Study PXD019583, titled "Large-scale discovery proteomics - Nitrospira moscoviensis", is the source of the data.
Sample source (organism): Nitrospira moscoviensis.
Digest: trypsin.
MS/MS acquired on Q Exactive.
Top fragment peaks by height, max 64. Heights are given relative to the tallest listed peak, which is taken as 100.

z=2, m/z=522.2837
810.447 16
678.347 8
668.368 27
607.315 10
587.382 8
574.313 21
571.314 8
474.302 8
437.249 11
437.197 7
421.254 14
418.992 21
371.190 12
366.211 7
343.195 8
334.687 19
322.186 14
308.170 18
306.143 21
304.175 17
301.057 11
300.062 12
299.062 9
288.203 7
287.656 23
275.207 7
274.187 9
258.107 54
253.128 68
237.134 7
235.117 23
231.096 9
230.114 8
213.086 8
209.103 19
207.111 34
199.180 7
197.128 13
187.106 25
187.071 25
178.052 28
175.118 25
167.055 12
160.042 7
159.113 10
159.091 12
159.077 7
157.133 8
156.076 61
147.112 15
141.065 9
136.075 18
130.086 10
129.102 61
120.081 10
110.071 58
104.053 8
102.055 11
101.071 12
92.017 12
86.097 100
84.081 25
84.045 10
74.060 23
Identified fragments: 156.076: y1 +H, 253.128: y2 +P, 366.211: y3 +L, 437.249: y4 +A, 574.313: y5 +H, 287.656: y5++, 187.071: b2 +AD, 258.107: b3 +A, 371.190: b4 +L, 607.315: b6 +VH, 678.347: b7 +A, 235.117: y2-H2O, 159.077: a2, 230.114: a3, 343.195: a4, 308.170: internal-VHA, 322.186: internal-HAL, 421.254: internal-ALVH, 86.097: imm L/I, 110.071: imm H
Suggested sequence: ADALVHALPH
Confidence: 99%
Calculated mass: 1042.5560 Da; Precursor error: -3.0 ppm; Bond coverage: 8 of 9; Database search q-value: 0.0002; From protein: 1-deoxy-D-xylulose 5-phosphate reductoisomerase (dxr, A0A0K2GA35); Protein positions: 377-386; Species: Nitrospira moscoviensis; Residues whose order the peaks leave open: A1-D2